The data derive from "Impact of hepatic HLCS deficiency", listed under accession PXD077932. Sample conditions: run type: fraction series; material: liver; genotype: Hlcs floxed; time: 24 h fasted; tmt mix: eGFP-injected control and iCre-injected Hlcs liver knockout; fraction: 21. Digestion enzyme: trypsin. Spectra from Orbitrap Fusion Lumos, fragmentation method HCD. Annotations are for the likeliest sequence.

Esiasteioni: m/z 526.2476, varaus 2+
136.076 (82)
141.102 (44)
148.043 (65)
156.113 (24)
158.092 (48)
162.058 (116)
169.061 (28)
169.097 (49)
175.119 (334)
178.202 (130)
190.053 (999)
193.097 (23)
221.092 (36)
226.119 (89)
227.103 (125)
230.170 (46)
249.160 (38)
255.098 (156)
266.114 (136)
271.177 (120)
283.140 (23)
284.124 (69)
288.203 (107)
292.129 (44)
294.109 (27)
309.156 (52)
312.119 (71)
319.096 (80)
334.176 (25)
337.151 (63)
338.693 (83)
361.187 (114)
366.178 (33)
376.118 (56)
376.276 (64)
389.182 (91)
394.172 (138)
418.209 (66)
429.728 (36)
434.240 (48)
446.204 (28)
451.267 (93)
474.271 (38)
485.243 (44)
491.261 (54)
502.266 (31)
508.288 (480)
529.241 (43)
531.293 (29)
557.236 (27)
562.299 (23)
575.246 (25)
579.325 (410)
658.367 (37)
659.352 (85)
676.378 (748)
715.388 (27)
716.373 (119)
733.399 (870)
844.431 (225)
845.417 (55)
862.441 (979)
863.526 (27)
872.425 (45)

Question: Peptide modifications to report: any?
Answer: Yes. To be listed: acetylation on the N-terminus and oxidation on M1.

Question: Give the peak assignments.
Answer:
190.053	b1
862.441	y8
733.399	y7
676.378	y6
508.288	y4
579.325	y5
175.119	y1
844.431	y8-H2O
255.098	b2-CH4SO
266.114	internal EGP-H2O
271.177	y2-NH3
716.373	y7-NH3
162.058	a1
288.203	y2
451.267	y3
389.182	internal PAGY
226.119	internal GPA
659.352	y6-NH3
338.693	y6^2+
136.076	Imm-Y
319.096	b2
312.119	b3-CH4SO
284.124	internal EGP
376.118	b3
845.417	y8-NH3
491.261	y4-NH3
169.097	internal PA
434.240	y3-NH3
158.092	y1-NH3
141.102	internal PA-CO
292.129	internal AGY
221.092	internal GY
502.266	internal PAGYL
334.176	internal GYL
283.140	internal GPAG
562.299	y5-NH3
193.097	internal GY-CO

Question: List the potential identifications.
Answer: {"(ac)-M(ox)EGPAGYLR": "99%"}

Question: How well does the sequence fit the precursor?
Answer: The theoretical value, m/z 526.2475, yields a relative error of +0.2 ppm.